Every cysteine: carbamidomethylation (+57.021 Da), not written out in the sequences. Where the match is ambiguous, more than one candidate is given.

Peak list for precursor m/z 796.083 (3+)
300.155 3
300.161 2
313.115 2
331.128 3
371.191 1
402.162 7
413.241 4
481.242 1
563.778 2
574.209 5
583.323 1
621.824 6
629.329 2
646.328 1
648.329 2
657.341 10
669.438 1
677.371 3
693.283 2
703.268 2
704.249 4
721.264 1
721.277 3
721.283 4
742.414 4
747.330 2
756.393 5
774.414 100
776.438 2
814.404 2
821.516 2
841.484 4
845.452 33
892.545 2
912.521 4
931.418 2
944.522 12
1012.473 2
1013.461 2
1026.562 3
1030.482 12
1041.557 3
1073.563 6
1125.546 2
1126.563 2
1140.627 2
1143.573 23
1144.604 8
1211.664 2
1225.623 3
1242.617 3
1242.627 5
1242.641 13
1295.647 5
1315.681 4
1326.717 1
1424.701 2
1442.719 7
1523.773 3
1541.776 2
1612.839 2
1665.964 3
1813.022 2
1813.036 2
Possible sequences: {"DTNAGDFPLVLVAEVAPPVYNGK": "99%"}
PTMs: none
Formula: C109H168N26O34
Theoretical neutral mass: 2385.2216 Da
Share of listed intensity explained: 77%
Cleavages seen: 14 of 22
From protein: LVIVD repeat-containing protein (D1632_05215, A0A3M7LEA9)
Position in protein: 66-88
Species: Chryseobacterium nematophagum
Precursor neutral mass: 2385.227 Da
Stretches of unproven order: D1-N3, G5-D6, P8-L9, P18-V19, Y20-K23
Annotation: 774.41 -> y7 | 845.45 -> y8 | 1143.57 -> b11 | 1242.64 -> b12 | 1030.48 -> b10 | 944.52 -> y9 | 1144.60 -> y11 | 1442.72 -> b14 | 402.16 -> b4 | 1073.56 -> y10 | 574.21 -> b6 | 1295.65 -> b13-18 | 704.25 -> b7-17 | 413.24 -> LVAE internal | 331.13 -> b3 | 721.28 -> b7 | 300.16 -> VAE internal | 1225.62 -> b12-17 | 1665.96 -> y16 | 1523.77 -> b15-18 | 677.37 -> y6 | 931.42 -> b9 | 1541.78 -> b15 | 693.28 -> a7 | 1125.55 -> b11-18 | 1013.46 -> b10-17 | 1424.70 -> b14-18 | 1813.02 -> y17 | 1612.84 -> b16 | 313.12 -> b3-18 | 703.27 -> b7-18 | 776.44 -> y15-17^2+ | 1012.47 -> b10-18 | 481.24 -> y4 | 371.19 -> AEVA internal

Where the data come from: Sample: Chryseobacterium nematophagum. The study asks how Rhs toxin complexes (RtnA, RtnB, RtnC) of Chryseobacterium nematophagum are secreted and whether secretion depends on the type IX secretion system. Culture supernatant proteins (secretomes) from wild type and a T9SS mutant were compared by label-free proteomics, three replicates each. Recorded for this sample: material: culture supernatant (secreted proteins); time: overnight culture; extract: TCA precipitation. Digestion protease: trypsin. Run on timsTOF HT.